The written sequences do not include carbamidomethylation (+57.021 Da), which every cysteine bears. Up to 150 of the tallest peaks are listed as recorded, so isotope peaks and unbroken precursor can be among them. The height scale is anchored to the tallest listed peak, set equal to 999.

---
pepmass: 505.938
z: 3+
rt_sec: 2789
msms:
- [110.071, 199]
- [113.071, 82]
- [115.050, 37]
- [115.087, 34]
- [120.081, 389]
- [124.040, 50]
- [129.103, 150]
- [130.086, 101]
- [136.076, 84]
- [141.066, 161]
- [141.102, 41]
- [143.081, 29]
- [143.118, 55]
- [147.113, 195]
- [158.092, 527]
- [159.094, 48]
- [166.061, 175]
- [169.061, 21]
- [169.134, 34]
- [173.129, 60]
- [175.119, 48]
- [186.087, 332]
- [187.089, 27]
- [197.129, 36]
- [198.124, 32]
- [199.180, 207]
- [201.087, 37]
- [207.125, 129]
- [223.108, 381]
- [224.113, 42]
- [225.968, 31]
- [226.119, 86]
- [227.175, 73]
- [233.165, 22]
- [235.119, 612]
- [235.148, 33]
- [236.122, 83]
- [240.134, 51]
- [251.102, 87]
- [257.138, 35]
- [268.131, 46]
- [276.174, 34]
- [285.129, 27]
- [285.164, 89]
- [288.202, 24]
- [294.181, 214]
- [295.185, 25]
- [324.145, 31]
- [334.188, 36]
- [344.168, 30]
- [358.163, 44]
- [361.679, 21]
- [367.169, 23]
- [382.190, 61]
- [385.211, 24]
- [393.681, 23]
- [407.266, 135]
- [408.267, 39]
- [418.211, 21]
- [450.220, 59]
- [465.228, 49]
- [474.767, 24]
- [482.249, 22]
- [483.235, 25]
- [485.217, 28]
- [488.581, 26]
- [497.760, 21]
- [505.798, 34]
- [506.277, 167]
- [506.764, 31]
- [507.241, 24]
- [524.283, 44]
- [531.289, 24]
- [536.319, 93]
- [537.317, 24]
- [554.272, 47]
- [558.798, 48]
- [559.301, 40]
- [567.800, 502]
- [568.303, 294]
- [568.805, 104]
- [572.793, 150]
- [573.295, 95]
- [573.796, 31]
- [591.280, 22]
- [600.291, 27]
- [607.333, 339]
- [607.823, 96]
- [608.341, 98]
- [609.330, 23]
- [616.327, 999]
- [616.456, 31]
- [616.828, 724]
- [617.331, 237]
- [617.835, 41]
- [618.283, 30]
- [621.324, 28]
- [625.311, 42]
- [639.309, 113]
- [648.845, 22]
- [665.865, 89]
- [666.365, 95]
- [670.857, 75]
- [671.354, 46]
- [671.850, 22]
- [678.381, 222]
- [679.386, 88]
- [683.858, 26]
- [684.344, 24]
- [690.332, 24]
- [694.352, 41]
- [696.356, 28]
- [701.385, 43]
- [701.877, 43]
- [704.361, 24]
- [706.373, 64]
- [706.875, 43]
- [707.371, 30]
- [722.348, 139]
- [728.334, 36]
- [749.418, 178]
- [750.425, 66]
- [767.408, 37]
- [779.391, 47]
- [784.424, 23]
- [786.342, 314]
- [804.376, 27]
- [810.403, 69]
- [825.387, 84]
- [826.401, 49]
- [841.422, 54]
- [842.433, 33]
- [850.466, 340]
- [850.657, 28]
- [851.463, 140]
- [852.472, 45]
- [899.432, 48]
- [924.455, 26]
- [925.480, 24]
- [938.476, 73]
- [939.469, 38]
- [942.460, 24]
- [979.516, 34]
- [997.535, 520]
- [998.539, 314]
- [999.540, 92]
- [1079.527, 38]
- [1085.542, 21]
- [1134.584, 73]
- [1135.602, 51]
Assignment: NAVPHFTAAAELFK
Conf.: high, 99%
Modified residues: none
Monoisotopic mass: 1514.7882 Da
Matched intensity: 61%
Bonds covered: 11 of 13
Order not fixed by the main ion series: A9-E11
Interpreted peaks: 147.113: y1, 294.181: y2, 407.266: y3, 678.381: y6, 749.418: y7, 850.466: y8, 997.535: y9, 1134.584: y10, 567.800: y10++, 616.327: y11++, 665.865: y12++, 701.385: y13++, 186.087: b2, 129.103: y1-H2O, 130.086: y1-NH3, 979.516: y9-H2O, 558.798: y10-H2O++, 169.061: b2-NH3, 268.131: b3-NH3, 158.092: a2, 115.087: AA-CO internal, 143.081: AA internal, 169.134: VP-CO internal, 197.129: VP internal, 201.087: AE internal, 207.125: PH-CO internal, 235.119: PH internal, 334.188: VPH internal, 382.190: PHF internal, 385.211: AAEL internal, 483.235: PHFT internal, 554.272: PHFTA internal, 625.311: PHFTAA internal, 110.071: Imm-H, 120.081: Imm-F, 159.094: a2 13C, 187.089: b2 13C, 236.122: PH internal 13C, 295.185: y2 13C, 408.267: y3 13C, 559.301: y10-H2O++ 13C, 568.303: y10++ 13C, 568.805: y10++ 13C2, 616.828: y11++ 13C, 617.331: y11++ 13C2, 617.835: y11++ 13C3, 666.365: y12++ 13C, 679.386: y6 13C, 750.425: y7 13C, 851.463: y8 13C, 852.472: y8 13C2, 998.539: y9 13C, 999.540: y9 13C2

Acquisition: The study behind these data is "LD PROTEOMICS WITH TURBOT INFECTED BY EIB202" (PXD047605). The sample is from Scophthalmus maximus. Experimental condition: material: liver lipid droplets; time: 48 hours post-injection; treatment: PBS injection (control). Digest: trypsin. Acquisition: HCD on Q Exactive HF.